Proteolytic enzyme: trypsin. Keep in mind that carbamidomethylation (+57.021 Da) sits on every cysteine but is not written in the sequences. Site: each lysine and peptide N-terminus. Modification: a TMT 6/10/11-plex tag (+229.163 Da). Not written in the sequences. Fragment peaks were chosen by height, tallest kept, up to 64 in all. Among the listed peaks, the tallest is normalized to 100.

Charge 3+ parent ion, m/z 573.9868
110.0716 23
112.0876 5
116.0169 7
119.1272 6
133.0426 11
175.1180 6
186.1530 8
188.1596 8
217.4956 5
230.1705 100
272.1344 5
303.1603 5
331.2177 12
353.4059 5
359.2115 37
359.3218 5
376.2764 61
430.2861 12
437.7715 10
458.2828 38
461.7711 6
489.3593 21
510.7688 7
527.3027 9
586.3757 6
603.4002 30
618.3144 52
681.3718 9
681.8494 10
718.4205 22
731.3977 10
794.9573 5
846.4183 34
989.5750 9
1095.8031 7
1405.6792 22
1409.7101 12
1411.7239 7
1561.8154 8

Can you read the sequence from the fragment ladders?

From precursor m/z 573.9868 and charge 3+, the neutral mass comes to 1718.939 Da.

y ladder as read from the C-terminus, with water plus a proton (19.018) as the base:
y1 376.2764: +357.2586 = K(+229.16)
y2 489.3593: +113.0829 = L/I
y3 603.4002: +114.0409 = N
y4 718.4205: +115.0203 = D
What is left from the last y ion to MH+: 1001.53 = an open gap

We read the b series from the N-terminus, starting from a proton (1.007):
b1 359.2115: +358.2042 = E with the terminal +229.16
b2 458.2828: +99.0713 = V
b3 618.3144: +160.0316 = C(+57.02)
b4 731.3977: +113.0833 = L/I
b5 846.4183: +115.0206 = D

The complement of y 718.4205 lies 156.11 from b 846.4183: R

Matched to EVCIDRDNLK, 1718.939 Da calc. The mass differences alone cannot distinguish L from I.

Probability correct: 99%
Identified fragments: 376.2764: y1 +K; 489.3593: y2 +L; 603.4002: y3 +N; 718.4205: y4 +D; 437.7715: y5 2+ +R; 989.5750: y6 +D; 681.3718: y9 2+ +VCI; 359.2115: b1 +E; 458.2828: b2 +V; 618.3144: b3 +C; 731.3977: b4 +I; 846.4183: b5 +D; 586.3757: y3-NH3; 331.2177: a1; 430.2861: a2; 272.1344: int(DR); 112.0876: immonium R-NH3; 133.0426: immonium C(cam); 230.1705: cleaved tag